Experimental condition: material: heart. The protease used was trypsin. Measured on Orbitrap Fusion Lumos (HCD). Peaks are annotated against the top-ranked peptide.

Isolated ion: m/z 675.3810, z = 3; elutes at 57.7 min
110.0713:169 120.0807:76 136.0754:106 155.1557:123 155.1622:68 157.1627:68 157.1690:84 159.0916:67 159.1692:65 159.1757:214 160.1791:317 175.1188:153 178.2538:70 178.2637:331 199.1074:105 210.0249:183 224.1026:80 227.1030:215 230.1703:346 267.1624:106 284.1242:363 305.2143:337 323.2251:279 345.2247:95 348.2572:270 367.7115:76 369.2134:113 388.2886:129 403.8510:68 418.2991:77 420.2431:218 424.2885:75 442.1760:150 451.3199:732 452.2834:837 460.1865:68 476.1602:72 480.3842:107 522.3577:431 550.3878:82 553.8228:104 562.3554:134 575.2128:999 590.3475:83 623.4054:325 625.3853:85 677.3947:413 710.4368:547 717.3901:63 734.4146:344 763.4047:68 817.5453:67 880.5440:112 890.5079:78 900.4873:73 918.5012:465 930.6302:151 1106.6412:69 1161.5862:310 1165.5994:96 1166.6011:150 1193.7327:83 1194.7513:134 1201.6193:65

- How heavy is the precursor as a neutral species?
  With 1.00728 as the proton mass, (m/z − 1.00728) × 3 = 2023.121 Da.

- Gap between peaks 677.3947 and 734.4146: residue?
  The two peaks differ by 57.0199; this matches glycine (G), residue mass 57.0215.

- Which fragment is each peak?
  y1 +K[+304.2071] 451.3199; y2 +A 522.3577; y3 +T 623.4054; y4 +S 710.4368; y6 +GL 880.5440; y8 +PE 1106.6412; y8++ 553.8228; b1 +[+304.2071]-F 452.2834; b3 +PQ 677.3947; b4 +G 734.4146; b6 +PS 918.5012; b9 +PEG 1201.6193; b4-NH3 717.3901; b6-H2O 900.4873; a1 424.2885; a6 890.5079; int(PEG) 284.1242; F immonium 120.0807; intact tag 305.2143

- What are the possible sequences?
  - [+304.2071]-FPQGPSPEGLSTAK[+304.2071] [0.99]

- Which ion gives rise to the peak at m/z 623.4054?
  Ion: y3. m/z: 623.4054. Corresponds to the last 3 residues (TAK), charge 1+.

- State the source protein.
  Uncharacterized protein C4orf54 homolog (E0CYV9), residues 1408 to 1421.